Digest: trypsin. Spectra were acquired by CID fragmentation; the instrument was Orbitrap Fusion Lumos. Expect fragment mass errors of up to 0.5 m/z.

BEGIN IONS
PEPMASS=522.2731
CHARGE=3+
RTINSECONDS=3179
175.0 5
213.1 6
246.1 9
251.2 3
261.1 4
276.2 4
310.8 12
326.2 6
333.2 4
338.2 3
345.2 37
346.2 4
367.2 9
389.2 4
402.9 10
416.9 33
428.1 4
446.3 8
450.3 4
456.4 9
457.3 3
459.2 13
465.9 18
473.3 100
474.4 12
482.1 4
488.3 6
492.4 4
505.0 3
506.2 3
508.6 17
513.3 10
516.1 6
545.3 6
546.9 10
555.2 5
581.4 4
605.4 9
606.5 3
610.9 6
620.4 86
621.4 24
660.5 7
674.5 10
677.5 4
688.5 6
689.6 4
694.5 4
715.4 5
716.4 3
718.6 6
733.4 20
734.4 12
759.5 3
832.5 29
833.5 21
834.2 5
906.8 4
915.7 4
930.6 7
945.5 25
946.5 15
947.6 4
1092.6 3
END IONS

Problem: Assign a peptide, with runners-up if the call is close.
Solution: (pyro)-QAHHFEVLFQVAR
Posterior probability: 99%
Competing matches: none

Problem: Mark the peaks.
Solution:
ion	m/z
y1 +R	175.0
y2 +A	246.1
y3 +V	345.2
y4 +Q	473.3
y5 +F	620.4
y5++	310.8
b8	945.5
b9 +F	1092.6
b9++	546.9
b10++ +Q	610.9
b11++ +V	660.5
b6++ or y6++	367.2
y7++ or b7++	416.9
b6 or y6	733.4
y7 or b7	832.5
y4 isotope	474.4
y5 isotope	621.4
b8 isotope	946.5